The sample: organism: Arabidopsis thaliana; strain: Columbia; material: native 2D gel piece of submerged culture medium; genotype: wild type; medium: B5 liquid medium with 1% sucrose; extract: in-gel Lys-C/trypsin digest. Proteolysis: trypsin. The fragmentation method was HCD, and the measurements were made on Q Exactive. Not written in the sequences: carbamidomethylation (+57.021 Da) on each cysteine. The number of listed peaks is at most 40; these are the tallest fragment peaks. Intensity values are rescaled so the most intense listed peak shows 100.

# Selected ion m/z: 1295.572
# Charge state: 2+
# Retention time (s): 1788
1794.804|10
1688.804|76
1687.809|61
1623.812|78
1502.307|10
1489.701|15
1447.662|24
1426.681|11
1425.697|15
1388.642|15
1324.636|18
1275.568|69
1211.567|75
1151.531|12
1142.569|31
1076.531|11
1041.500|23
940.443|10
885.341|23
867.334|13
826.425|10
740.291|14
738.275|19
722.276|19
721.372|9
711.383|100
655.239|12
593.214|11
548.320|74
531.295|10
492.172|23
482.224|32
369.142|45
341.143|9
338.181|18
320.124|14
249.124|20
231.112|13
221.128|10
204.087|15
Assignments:
338.181  y2
548.320  y4
711.383  y5
940.443  y7
1041.500  y8
1275.568  y10
1388.642  y11
1489.701  y12
1687.809  y14
249.124  b2
740.291  b7
531.295  y4-NH3
1211.567  y10-CH4SO
1425.697  y12-CH4SO
1623.812  y14-CH4SO
231.112  b2-H2O
722.276  b7-H2O
885.341  b8-H2O
221.128  a2
320.124  FGD internal
1688.804  y14 isotope
Peptide: FTFGDGDYPTTISM[+15.9949]TNDYPIYR (0.99)
Modifications: oxidation on M14 | Elemental formula: C117H164N26O39S | Explained intensity: 70% | Cleavages seen: 11 of 21 | Order not fixed by the main ion series: F1-T2, F3-D7, P9-T10, S13-M14, N16-D17, P19-I20, Y21-R22